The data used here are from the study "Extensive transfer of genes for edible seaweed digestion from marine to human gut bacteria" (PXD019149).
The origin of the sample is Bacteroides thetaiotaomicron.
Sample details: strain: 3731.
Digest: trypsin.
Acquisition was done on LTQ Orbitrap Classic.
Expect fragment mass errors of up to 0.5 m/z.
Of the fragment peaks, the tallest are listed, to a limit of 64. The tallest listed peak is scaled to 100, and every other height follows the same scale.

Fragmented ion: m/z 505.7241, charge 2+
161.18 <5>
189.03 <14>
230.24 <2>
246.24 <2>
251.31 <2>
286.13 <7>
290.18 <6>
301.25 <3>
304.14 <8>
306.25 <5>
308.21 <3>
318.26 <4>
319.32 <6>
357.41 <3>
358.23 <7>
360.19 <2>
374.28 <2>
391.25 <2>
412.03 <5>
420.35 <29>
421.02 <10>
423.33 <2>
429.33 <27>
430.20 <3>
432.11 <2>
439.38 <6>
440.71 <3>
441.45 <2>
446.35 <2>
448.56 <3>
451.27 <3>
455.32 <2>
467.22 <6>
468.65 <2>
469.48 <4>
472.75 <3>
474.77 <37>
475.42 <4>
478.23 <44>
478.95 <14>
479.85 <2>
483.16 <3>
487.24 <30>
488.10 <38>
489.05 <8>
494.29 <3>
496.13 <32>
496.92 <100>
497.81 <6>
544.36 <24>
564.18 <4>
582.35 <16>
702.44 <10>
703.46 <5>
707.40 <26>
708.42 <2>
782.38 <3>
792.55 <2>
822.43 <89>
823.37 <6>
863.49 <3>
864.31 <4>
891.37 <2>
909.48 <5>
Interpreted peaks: y4 at 429.33 | y5 at 544.36 | y6 at 707.40 | y7 at 822.43 | y8 at 909.48 | b2 at 189.03 | b3 at 304.14 | b4 at 467.22 | b5 at 582.35 | b8 at 864.31 | y8-18 at 891.37 | b3-18 at 286.13 | b5-18 at 564.18 | a2 at 161.18 | prec-18(2+) at 496.92 | y4 iso1 at 430.20 | y6 iso1 at 708.42 | y7 iso1 at 823.37
Proposed sequence: TSDYDPNAK
Confidence in the match: confident
Alternatives: none close
PTMs: none
Chemical formula: C42H63N11O18
Calculated mass: 1009.4353 Da
Matched intensity: 48%
Bond coverage: 6 of 8
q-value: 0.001
Precursor neutral mass: 1009.434 Da